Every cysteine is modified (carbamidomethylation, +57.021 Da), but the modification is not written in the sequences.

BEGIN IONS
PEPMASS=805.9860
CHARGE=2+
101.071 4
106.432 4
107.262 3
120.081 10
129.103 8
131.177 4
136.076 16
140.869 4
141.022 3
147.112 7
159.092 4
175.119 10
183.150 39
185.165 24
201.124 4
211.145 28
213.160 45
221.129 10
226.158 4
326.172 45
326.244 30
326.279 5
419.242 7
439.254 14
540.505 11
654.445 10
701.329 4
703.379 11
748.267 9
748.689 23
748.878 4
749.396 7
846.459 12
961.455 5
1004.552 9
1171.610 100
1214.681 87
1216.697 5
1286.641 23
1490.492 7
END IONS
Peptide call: LVLAPLTTVGNLPFR, probability 0.99
Modified residues: none | Chemical formula: C76H127N19O19 | Theoretical neutral mass: 1609.9556 Da | Explained intensity: 34% | Cleavages seen: 6 of 14 | Protein: tRNA-dihydrouridine(47) synthase [NAD(P)(+)] (Tb07.33N13.400, Q582L4) | Measured neutral mass: 1609.957 Da | Order not fixed by the main ion series: L1-V2, P5-L6, T7-L12, P13-F14
What each peak is: y1+ at 175.119; y3+ at 419.242; y9+ at 1004.552; y11+ at 1214.681; b2+ at 213.160; b3+ at 326.244; a2+ at 185.165; immonium F at 120.081

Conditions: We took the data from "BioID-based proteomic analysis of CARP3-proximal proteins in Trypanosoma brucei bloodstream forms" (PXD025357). Material from Trypanosoma brucei was analysed. Sample conditions: material: cells; time: bloodstream form. The peptides come from proteins digested with trypsin. Measurements were performed with Q Exactive as the instrument. Charge deconvolution was applied to those fragments whose charge was readable.